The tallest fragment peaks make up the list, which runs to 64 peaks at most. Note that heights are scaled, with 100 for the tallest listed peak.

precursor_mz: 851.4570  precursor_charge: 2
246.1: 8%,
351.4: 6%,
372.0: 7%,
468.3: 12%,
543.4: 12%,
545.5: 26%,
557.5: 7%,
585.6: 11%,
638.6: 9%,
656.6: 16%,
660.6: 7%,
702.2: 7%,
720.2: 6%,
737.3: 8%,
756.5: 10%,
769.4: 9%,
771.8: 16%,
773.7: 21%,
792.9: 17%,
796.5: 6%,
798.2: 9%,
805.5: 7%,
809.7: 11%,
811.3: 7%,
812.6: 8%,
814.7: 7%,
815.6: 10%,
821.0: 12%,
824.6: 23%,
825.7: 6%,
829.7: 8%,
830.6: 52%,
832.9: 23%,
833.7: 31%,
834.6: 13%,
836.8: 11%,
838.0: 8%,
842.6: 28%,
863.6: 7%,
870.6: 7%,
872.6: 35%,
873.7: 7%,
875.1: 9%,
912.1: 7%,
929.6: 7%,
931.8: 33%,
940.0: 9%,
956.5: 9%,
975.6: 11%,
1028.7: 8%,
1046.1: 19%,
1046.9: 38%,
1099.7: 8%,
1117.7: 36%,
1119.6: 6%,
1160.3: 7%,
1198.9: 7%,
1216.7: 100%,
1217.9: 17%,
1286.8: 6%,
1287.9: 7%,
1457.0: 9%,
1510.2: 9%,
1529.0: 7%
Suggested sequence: AITTVVADTGDIEAVAR (prob. 99%)
Modifications: none; Mass error: +2.9 ppm; Explained intensity: 59%; Observed mass: 1700.899 Da
Annotation:
246.1: 8% y2,
351.4: 6% unassigned,
372.0: 7% unassigned,
468.3: 12% b5-H2O,
543.4: 12% unassigned,
545.5: 26% y5,
557.5: 7% a6,
585.6: 11% b6,
638.6: 9% b7-H2O,
656.6: 16% b7,
660.6: 7% unassigned,
702.2: 7% unassigned,
720.2: 6% unassigned,
737.3: 8% unassigned,
756.5: 10% y7-NH3,
769.4: 9% unassigned,
771.8: 16% b8,
773.7: 21% y7,
792.9: 17% unassigned,
796.5: 6% unassigned,
798.2: 9% unassigned,
805.5: 7% unassigned,
809.7: 11% unassigned,
811.3: 7% unassigned,
812.6: 8% y8-H2O,
814.7: 7% unassigned,
815.6: 10% unassigned,
821.0: 12% unassigned,
824.6: 23% unassigned,
825.7: 6% unassigned,
829.7: 8% unassigned,
830.6: 52% y8,
832.9: 23% unassigned,
833.7: 31% unassigned,
834.6: 13% unassigned,
836.8: 11% unassigned,
838.0: 8% unassigned,
842.6: 28% p-H2O^2,
863.6: 7% unassigned,
870.6: 7% unassigned,
872.6: 35% b9,
873.7: 7% b9 M+1,
875.1: 9% unassigned,
912.1: 7% unassigned,
929.6: 7% b10,
931.8: 33% y9,
940.0: 9% unassigned,
956.5: 9% unassigned,
975.6: 11% unassigned,
1028.7: 8% y10-H2O,
1046.1: 19% unassigned,
1046.9: 38% y10,
1099.7: 8% y11-H2O,
1117.7: 36% y11,
1119.6: 6% unassigned,
1160.3: 7% unassigned,
1198.9: 7% y12-H2O,
1216.7: 100% y12,
1217.9: 17% y12 M+1,
1286.8: 6% b13,
1287.9: 7% unassigned,
1457.0: 9% b15,
1510.2: 9% b16-H2O,
1529.0: 7% unassigned

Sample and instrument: Proteolysis: trypsin. Mass spectrometer used: LTQ Orbitrap Elite. Expect fragment mass errors of up to 0.5 m/z.